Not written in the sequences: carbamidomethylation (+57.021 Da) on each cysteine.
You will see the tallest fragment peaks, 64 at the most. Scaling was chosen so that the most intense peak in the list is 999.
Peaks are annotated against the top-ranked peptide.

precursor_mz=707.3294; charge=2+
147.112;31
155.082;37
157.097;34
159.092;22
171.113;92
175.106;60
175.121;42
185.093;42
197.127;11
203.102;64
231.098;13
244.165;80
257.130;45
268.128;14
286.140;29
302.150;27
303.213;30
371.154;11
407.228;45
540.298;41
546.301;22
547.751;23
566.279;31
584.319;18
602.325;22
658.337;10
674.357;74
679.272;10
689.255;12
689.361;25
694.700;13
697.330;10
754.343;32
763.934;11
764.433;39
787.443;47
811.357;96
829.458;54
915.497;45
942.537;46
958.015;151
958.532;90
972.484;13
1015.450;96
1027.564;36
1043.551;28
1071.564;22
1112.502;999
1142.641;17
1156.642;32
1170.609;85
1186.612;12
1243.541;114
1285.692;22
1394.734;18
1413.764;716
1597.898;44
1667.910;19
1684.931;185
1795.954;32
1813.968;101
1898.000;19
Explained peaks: {"y1": 147.112, "y6": 566.279, "y8": 754.343, "y9": 811.357, "y11": 1015.450, "y12": 1112.502, "y13": 1243.541, "b2": 171.113, "b3": 302.150, "y12-H2O 2+": 547.751}
Proposed peptides:
1. VAMPGFGGMGSSSTK: confident
Formula: C59H96N16O20S2; Theoretical neutral mass: 1412.6428 Da; Precursor mass error: +1.0 ppm; Explained intensity: 36%; Backbone bonds with an ion: 7 of 14; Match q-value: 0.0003; Protein's organism: Nematostella vectensis; Neutral mass: 1412.644 Da; Order taken from the database: V1-A2, G5-F6, G8-M9, G10-T14

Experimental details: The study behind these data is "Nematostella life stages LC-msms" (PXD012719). Organism of origin: Nematostella vectensis. Proteolysis: trypsin. Which instrument? Q Exactive. Charge deconvolution was applied to those fragments whose charge was readable.